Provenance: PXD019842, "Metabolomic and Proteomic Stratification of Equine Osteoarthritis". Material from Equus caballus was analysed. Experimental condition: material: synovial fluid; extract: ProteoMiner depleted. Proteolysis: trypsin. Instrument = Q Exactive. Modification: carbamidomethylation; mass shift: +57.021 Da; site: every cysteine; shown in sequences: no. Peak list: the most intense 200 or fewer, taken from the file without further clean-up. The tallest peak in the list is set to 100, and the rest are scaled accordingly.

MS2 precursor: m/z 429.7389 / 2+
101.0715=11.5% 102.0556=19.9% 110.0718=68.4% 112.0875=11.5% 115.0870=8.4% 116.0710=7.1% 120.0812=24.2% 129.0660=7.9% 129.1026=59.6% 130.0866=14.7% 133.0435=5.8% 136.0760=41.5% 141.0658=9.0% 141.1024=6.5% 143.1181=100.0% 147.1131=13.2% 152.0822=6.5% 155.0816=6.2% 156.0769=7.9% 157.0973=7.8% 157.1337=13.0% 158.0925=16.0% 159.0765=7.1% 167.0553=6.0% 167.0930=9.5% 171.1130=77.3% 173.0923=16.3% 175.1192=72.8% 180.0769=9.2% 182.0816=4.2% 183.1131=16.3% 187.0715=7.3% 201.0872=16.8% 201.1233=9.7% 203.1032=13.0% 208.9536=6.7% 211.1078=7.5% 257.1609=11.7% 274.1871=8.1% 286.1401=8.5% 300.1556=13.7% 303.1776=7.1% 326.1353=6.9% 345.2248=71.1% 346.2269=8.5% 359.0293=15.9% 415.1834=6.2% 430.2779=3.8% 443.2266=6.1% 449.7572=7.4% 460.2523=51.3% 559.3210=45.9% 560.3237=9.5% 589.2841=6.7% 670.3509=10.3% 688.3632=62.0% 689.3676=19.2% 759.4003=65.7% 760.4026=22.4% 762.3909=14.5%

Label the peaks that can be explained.
y1 at 175.1192, y2 at 274.1871, y3 at 345.2248, y4 at 460.2523, y5 at 559.3210, y6 at 688.3632, y7 at 759.4003, b2 at 171.1130, b3 at 300.1556, y1-NH3 at 158.0925, y2-NH3 at 257.1609, y4-NH3 at 443.2266, y6-H2O at 670.3509, a2 at 143.1181, DA-CO internal at 159.0765, AE-CO internal at 173.0923, DA internal at 187.0715, AE internal at 201.0872, VDA internal at 286.1401, AEVD internal at 415.1834, E immonium at 102.0556, R-NH3 immonium at 112.0875, y3 M+1 at 346.2269, y5 M+1 at 560.3237, y6 M+1 at 689.3676, y7 M+1 at 760.4026

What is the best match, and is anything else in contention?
{"VAEVDAVR": "99%"}

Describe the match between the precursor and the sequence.
The m/z calculates to 429.7376, so the error is +3.0 ppm.

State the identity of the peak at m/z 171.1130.
The signal at m/z 171.1130 is annotated b2: the first 2 residues (VA), charge 1+.